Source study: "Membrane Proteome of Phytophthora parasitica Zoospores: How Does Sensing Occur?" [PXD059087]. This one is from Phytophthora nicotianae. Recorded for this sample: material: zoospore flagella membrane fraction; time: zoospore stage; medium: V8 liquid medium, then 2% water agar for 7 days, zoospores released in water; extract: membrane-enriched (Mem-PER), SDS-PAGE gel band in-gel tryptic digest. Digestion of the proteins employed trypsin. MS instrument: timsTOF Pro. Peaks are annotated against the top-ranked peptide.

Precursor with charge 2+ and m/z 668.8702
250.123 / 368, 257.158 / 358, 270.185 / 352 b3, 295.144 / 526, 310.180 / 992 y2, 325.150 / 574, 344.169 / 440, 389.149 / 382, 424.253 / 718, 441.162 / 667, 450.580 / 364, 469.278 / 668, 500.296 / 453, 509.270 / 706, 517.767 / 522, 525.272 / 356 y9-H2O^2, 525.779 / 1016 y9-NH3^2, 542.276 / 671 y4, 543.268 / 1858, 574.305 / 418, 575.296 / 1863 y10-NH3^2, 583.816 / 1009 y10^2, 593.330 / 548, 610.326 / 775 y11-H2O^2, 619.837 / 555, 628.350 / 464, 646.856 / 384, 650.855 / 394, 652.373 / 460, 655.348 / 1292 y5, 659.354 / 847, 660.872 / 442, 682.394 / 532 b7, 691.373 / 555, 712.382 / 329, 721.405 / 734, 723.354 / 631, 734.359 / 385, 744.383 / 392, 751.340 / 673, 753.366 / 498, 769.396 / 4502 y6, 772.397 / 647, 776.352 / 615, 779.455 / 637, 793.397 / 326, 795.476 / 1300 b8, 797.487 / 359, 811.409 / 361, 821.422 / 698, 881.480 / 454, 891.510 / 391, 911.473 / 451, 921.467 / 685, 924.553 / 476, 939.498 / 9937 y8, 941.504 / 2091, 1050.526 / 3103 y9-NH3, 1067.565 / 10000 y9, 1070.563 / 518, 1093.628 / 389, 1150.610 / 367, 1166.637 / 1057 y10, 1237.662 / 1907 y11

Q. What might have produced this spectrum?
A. VAVQGLNLTMYK
Chance of being right: 99%
Alternatives: n/a

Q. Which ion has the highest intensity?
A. You are looking at y9 at m/z 1067.565, which corresponds to the last 9 residues (QGLNLTMYK), charge 1+.